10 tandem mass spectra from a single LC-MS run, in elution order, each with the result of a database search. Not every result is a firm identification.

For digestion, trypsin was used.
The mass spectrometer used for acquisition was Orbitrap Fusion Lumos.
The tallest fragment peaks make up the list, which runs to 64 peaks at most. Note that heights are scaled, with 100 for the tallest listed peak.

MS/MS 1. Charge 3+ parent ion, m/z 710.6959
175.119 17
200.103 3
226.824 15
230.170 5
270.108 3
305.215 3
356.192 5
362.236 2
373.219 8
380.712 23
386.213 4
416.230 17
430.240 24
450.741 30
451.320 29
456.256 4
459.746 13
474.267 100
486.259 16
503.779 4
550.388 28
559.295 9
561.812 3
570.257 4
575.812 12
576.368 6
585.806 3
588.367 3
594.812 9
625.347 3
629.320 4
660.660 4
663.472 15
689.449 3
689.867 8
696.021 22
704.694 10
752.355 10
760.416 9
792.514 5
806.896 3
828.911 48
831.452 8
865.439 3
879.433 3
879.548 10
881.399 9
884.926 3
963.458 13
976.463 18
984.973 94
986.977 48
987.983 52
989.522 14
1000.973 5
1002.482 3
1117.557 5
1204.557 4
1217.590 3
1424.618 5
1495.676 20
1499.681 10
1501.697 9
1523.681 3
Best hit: no peptide assigned

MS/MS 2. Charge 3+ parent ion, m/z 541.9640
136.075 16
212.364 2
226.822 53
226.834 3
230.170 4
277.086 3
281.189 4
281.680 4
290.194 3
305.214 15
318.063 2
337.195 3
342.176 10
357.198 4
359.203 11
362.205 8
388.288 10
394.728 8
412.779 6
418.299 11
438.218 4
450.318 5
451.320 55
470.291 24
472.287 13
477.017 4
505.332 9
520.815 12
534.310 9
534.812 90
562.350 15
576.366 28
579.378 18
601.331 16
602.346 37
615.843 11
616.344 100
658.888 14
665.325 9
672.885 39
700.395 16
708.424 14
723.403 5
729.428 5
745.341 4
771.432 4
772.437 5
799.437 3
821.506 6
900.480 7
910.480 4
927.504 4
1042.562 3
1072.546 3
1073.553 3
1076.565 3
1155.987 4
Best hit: [TMTpro]-LSAM[Oxidation]EAVEIPSR at M+1, 99%
Explained intensity: 19%
Bonds covered: 9 of 11
Protein match: Dipeptidyl anminopeptidase (Bd2519, Q6MK90)
Peak labels: 305.214 -> tag ion | 342.176 -> y3-NH3 | 359.203 -> y3 | 418.299 -> b1 | 472.287 -> y4 | 505.332 -> b2 | 576.366 -> b3 | 601.331 -> y5 | 700.395 -> y6 | 723.403 -> b4 | 771.432 -> y7 | 772.437 -> y7 isotope | 900.480 -> y8

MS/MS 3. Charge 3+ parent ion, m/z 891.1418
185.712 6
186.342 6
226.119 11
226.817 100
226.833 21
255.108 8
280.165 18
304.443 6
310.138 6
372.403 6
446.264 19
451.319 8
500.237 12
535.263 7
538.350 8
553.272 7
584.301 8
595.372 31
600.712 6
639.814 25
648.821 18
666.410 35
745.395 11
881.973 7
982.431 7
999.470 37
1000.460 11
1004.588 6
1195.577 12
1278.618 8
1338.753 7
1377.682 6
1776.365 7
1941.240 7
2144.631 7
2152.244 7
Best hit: SQTVHFQGNPVTVANSIPQAGSK[TMTpro], 90%
Precursor error: -0.5 ppm
Explained intensity: 51%
Bonds covered: 10 of 22
Peak labels: 226.119 -> internal-PQ | 446.264 -> y6++ | 451.319 -> y1 | 500.237 -> b9++ | 535.263 -> b5-H2O | 538.350 -> y2 | 553.272 -> b5 | 595.372 -> y3 | 639.814 -> b12-H2O++ | 648.821 -> b12++ | 666.410 -> y4 | 982.431 -> b9-NH3 | 999.470 -> b9 | 1004.588 -> y7 | 1195.577 -> b11 | 1278.618 -> b12-H2O | 1377.682 -> b13-H2O

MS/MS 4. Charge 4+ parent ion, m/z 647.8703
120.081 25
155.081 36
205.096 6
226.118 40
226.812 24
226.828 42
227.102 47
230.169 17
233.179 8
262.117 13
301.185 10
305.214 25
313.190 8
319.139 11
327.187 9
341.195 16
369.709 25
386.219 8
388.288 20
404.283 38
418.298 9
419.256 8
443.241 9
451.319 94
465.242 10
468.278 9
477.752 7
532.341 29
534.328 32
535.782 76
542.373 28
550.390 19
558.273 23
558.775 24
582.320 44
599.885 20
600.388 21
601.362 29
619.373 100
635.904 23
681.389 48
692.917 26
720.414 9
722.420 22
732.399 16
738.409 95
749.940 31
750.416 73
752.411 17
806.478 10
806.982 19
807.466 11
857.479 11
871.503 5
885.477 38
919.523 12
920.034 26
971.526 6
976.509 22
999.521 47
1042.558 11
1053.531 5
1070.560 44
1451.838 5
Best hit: [TMTpro]-VQSMPEINDADK[TMTpro]TVK[TMTpro] at M+1, 99%
Explained intensity: 38%
Bonds covered: 11 of 14
Peak labels: 305.214 -> tag ion | 404.283 -> b1 | 451.319 -> y1 | 532.341 -> b2 | 542.373 -> y4++ | 550.390 -> y2 | 599.885 -> y5++ | 600.388 -> y5++ isotope | 601.362 -> b3-H2O | 619.373 -> b3 | 692.917 -> y7++ | 722.420 -> a4 | 732.399 -> b4-H2O | 749.940 -> y8++ | 750.416 -> b4 | 806.478 -> y9++ | 806.982 -> y9++ isotope | 919.523 -> y11++ | 976.509 -> b6

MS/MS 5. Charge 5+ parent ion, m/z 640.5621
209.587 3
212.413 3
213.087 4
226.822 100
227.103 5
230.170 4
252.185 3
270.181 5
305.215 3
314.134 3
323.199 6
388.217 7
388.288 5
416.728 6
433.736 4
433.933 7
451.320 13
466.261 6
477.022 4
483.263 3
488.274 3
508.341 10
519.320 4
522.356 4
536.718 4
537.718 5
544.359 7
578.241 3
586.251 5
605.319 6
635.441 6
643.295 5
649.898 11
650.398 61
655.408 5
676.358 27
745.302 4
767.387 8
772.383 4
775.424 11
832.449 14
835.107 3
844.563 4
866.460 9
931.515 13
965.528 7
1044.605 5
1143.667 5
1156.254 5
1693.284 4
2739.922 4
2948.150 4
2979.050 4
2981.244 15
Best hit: [TMTpro]-NEGAVGVIVTN[Deamidated]GPESGLPDK[TMTpro]FGK[TMTpro], 90%
Precursor error: -0.4 ppm
Explained intensity: 40%
Bonds covered: 12 of 22
Protein match: Component of the Tol biopolymer transport system (Bd2053, Q6MLF8)
Peak labels: 270.181 -> internal-GVI | 305.215 -> tag ion | 314.134 -> internal-PES | 433.933 -> y6+++ | 451.320 -> y1 | 508.341 -> y2 | 544.359 -> y4++ | 605.319 -> b3 | 650.398 -> y6++ | 655.408 -> y3 | 676.358 -> b4 | 775.424 -> b5 | 832.449 -> b6 | 931.515 -> b7 | 1044.605 -> b8 | 1143.667 -> b9

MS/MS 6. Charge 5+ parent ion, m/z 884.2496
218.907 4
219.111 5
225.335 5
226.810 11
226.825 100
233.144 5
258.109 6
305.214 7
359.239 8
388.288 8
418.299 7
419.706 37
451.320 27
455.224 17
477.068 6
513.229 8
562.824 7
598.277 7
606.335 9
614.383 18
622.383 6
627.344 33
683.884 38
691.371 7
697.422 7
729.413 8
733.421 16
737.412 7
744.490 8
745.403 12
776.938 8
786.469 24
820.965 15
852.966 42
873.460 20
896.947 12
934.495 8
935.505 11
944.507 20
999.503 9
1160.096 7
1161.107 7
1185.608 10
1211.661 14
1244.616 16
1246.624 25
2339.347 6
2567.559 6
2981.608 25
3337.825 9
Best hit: [TMTpro]-SQGNM[Oxidation]AVTYK[TMTpro]PLSDSDWQELGASDPGLASGDYK[TMTpro] at M+1, 90%
Explained intensity: 27%
Bonds covered: 9 of 32
Peak labels: 305.214 -> tag ion | 451.320 -> y1 | 606.335 -> y9++ | 614.383 -> y2 | 691.371 -> b4 | 697.422 -> internal-TYK[TMTpro] | 729.413 -> y3 | 852.966 -> b10++ | 873.460 -> y5 | 944.507 -> y6 | 1160.096 -> b16++ | 1211.661 -> y9 | 1244.616 -> b17-NH3++

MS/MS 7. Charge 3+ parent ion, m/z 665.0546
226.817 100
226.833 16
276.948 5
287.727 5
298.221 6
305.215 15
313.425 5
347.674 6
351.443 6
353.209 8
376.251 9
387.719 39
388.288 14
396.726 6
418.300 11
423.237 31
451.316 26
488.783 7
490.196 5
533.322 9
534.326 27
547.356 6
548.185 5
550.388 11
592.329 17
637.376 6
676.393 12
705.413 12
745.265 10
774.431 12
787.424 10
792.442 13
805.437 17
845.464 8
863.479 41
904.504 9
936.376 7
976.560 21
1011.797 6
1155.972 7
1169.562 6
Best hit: [TMTpro]-ASEISALIVEE[Dehydrated]GGK[TMTpro], 60%; else [TMTpro]-ASEISALIVE[Dehydrated]EGGK[TMTpro], 10%; else something else, 30%
Positional isomers that this scan does not fully resolve.
Peak labels under the best match: 305.215 -> tag ion | 376.251 -> b1 | 451.316 -> y1 | 592.329 -> b3 | 676.393 -> y4 | 705.413 -> b4 | 774.431 -> b5-H2O | 787.424 -> y5-H2O | 792.442 -> b5 | 805.437 -> y5 | 845.464 -> b6-H2O | 863.479 -> b6 | 904.504 -> y6 | 976.560 -> b7

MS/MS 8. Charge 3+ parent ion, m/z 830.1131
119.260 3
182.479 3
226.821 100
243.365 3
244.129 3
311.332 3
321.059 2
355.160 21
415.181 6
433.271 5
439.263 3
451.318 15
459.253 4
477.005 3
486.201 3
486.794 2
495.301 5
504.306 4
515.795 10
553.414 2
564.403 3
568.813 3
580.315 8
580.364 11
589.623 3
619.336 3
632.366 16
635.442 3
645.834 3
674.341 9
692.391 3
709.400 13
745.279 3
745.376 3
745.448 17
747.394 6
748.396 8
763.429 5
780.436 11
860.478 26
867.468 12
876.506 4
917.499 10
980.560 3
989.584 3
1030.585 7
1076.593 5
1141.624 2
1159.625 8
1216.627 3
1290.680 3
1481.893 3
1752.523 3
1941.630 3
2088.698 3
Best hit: [TMTpro]-QAQIN[Deamidated]GLEMAFLSAEEK[TMTpro], 99%
Precursor error: -0.1 ppm
Explained intensity: 40%
Bonds covered: 15 of 16
Peak labels: 415.181 -> internal-N[Deamidated]GLE | 433.271 -> b1 | 451.318 -> y1 | 504.306 -> b2 | 580.364 -> y2 | 632.366 -> b3 | 709.400 -> y3 | 745.448 -> b4 | 780.436 -> y4 | 860.478 -> b5 | 867.468 -> y5 | 917.499 -> b6 | 980.560 -> y6 | 1030.585 -> b7 | 1141.624 -> b8-H2O | 1159.625 -> b8 | 1290.680 -> b9

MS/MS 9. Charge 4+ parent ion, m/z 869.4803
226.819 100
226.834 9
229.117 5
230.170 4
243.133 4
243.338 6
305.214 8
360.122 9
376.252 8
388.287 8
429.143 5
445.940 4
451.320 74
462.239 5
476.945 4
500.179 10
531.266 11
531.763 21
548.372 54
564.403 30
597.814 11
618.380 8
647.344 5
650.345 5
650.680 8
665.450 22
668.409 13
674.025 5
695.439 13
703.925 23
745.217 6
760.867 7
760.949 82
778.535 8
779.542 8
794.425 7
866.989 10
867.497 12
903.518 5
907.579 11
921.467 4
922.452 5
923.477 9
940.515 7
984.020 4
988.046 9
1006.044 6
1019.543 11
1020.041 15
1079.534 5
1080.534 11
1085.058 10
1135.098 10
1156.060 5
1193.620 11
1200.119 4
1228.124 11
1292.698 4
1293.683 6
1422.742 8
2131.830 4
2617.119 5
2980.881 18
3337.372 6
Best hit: [TMTpro]-ALEVADK[TMTpro]ANPDM[Oxidation]SAMVEGIELTLK[TMTpro] at M+1, 95%
Explained intensity: 45%
Bonds covered: 16 of 23
Peak labels: 305.214 -> tag ion | 360.122 -> internal-PDM[Oxidation] | 376.252 -> b1 | 451.320 -> y1 | 564.403 -> y2 | 618.380 -> b3 | 665.450 -> y3 | 668.409 -> b7++ | 703.925 -> b8++ | 760.949 -> b9++ | 778.535 -> y4 | 779.542 -> y4 isotope | 866.989 -> b11++ | 867.497 -> b11++ isotope | 903.518 -> b6 | 907.579 -> y5 | 940.515 -> b12++ | 984.020 -> b13++ | 1019.543 -> b14++ | 1020.041 -> b14++ isotope | 1085.058 -> b15++

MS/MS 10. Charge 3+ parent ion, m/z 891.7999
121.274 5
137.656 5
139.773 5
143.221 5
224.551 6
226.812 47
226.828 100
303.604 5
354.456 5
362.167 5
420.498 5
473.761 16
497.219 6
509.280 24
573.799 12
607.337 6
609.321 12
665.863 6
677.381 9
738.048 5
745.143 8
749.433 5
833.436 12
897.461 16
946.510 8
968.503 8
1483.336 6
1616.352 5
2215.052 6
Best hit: [TMTpro]-NTSPEIAEAIFEVAGYD[Dehydrated]EK[TMTpro], 25%; else [TMTpro]-NTSPEIAEAIFEVAGYDE[Dehydrated]K[TMTpro], 10%; else something else, 65%
Positional isomers that this scan does not fully resolve.
Peak labels under the best match: 607.337 -> b3 | 677.381 -> y3 | 833.436 -> b5 | 897.461 -> y5 | 946.510 -> b6 | 968.503 -> y6